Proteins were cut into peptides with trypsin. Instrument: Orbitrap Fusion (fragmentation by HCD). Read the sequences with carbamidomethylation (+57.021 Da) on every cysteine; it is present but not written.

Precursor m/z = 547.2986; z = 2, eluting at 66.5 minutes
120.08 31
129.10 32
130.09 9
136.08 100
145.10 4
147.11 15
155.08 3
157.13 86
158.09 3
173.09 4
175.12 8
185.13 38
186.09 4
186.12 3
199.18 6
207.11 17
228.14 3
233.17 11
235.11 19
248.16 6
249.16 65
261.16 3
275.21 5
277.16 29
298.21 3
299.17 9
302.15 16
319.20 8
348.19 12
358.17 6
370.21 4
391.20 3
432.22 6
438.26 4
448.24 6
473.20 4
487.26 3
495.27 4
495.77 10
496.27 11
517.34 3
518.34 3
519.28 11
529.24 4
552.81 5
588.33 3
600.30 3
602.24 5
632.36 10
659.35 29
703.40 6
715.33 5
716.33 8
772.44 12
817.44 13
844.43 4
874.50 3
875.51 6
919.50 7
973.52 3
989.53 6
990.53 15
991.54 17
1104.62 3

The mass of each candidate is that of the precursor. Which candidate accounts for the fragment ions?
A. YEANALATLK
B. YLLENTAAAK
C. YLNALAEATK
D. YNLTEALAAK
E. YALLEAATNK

Candidate C. Count the b and y ions that match: 1 for A, 4 for B, 10 for C, 3 for D and 4 for E.

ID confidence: 0.99
What each peak is: 129.10 [y1-H2O]; 130.09 [y1-NH3]; 136.08 [Imm-Y]; 147.11 [y1]; 248.16 [y2]; 249.16 [a2]; 277.16 [b2]; 299.17 [internal LNA]; 319.20 [y3]; 370.21 [internal NALA]; 391.20 [b3]; 448.24 [y4]; 519.28 [y5]; 632.36 [y6]; 703.40 [y7]; 817.44 [y8]
Looks chimeric with: ATFIINGAER, 2+, precursor 546.30. Ions: 173.09 [b2]; 175.12 [y1]; 432.22 [y4]; 659.35 [y6]; 772.44 [y7]; 919.50 [y8]